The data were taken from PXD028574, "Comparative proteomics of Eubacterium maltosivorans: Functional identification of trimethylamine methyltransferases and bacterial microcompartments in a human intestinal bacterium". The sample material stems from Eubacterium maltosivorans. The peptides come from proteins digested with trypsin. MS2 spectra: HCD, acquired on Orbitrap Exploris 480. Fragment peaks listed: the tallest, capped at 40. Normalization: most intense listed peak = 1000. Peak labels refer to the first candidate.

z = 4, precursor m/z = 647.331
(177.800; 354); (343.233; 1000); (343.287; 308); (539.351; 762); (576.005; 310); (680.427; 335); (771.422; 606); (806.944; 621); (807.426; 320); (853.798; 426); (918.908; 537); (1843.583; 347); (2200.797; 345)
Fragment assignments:
m/z 343.233: y3
m/z 539.351: y5
m/z 771.422: y14^2
m/z 806.944: y15^2
Assignment: SQQKCEAAQAAGRFDDEIVPVPVK - tentative